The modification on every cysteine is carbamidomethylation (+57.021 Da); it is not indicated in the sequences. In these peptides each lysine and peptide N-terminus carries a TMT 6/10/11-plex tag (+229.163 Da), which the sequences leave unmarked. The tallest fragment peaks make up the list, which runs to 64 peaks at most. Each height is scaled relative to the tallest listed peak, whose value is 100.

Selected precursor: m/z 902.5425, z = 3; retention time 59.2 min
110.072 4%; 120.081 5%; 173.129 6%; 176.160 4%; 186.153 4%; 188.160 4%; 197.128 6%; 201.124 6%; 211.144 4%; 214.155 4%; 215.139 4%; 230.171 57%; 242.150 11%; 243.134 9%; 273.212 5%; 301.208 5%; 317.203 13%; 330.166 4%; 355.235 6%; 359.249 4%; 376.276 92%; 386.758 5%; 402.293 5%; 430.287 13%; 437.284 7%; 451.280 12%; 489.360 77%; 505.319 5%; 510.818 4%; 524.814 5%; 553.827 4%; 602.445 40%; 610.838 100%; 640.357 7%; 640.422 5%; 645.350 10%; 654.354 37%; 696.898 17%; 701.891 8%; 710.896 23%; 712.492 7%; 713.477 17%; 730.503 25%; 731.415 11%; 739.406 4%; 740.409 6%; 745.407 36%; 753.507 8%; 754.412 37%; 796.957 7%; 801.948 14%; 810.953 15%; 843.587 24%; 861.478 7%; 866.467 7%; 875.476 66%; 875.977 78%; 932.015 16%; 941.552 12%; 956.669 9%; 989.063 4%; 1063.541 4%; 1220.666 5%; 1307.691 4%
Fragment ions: 376.276 [y1], 489.360 [y2], 602.445 [y3], 730.503 [y4], 843.587 [y5], 956.669 [y6], 301.208 [b1], 386.758 [b3++], 451.280 [b4++], 524.814 [b5++], 1220.666 [b7], 610.838 [b7++], 1307.691 [b8], 654.354 [b8++], 710.896 [b9++], 754.412 [b10++], 810.953 [b11++], 875.476 [b12++], 932.015 [b13++], 359.249 [y1-NH3], 712.492 [y4-H2O], 713.477 [y4-NH3], 645.350 [b8-H2O++], 701.891 [b9-H2O++], 745.407 [b10-H2O++], 801.948 [b11-H2O++], 866.467 [b12-H2O++], 273.212 [a1], 173.129 [int(SL-CO)], 201.124 [int(SL)], 214.155 [int(LQ-CO)], 215.139 [int(LE-CO)], 242.150 [int(LQ)], 243.134 [int(LE)], 330.166 [int(SLE)], 355.235 [int(ILQ)], 120.081 [imm. F], 230.171 [cleaved tag], 875.977 [b12++ M+1]
Leading candidate: ANKEFGDSLSLEILQIIK, probability 0.99
Mods: only the fixed ones | Chemical formula: C115[13C]12H212N25[15N]3O35 | Calculated mass: 2704.5984 Da | Precursor error: +2.7 ppm | Matched intensity: 84% | Bonds covered: 15 of 17 | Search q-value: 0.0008 | Protein match: Signal recognition particle subunit SRP68 (Srp68, Q8BMA6) | Taxon: Mus musculus | Observed mass: 2704.606 Da

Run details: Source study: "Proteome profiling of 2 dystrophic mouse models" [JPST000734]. Source species: Mus musculus. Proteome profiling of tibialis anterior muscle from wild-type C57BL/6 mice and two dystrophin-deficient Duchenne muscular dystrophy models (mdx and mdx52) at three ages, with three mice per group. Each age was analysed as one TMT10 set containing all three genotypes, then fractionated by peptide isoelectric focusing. Sample details: strain: C57BL/6 background; material: tibialis anterior muscle; health: mixed: healthy and Duchenne muscular dystrophy models; time: 16 weeks of age; multiplexed genotypes: wild type, mdx, mdx52 (3 mice each); fraction: IEF fraction 61. Protease for the digest: trypsin. Acquisition details: instrument Q Exactive, fragmentation HCD.